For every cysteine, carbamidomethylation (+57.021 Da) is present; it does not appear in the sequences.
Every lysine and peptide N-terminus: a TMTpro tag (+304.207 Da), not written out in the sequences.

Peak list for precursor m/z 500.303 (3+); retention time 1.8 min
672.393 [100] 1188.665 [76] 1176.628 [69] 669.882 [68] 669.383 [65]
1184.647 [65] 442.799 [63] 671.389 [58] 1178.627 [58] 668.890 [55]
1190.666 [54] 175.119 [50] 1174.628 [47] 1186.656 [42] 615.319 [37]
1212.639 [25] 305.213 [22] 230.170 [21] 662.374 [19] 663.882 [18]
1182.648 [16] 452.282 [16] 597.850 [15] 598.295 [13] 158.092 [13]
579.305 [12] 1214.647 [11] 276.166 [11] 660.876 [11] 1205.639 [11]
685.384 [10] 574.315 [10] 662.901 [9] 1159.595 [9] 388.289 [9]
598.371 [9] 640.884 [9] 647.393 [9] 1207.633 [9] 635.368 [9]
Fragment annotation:
175.119,y1 +R
276.166,y2 +T
615.319,y5 +PNQ
452.282,b1 +F
442.799,b2^2 +K
662.901,b6^2
158.092,y1-NH3
598.295,y5-NH3
305.213,whole tag
Peptide call: FKPNQTR (98%)
Modified residues: only the fixed ones | Cleavages seen: 4 of 6 | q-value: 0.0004 | Order not shown by the fragments: P3-Q5

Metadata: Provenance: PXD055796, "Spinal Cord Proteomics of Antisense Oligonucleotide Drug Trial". This sample is of Homo sapiens origin. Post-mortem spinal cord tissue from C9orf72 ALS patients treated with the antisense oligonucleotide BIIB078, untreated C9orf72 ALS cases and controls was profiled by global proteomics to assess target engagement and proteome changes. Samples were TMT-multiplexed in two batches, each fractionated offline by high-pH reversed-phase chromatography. Experimental condition: run type: fraction series; material: spinal cord tissue; extract: high-pH reversed-phase peptide fraction; fraction: 28. Digest: trypsin. Precursors were fragmented using HCD; instrument: Orbitrap Astral.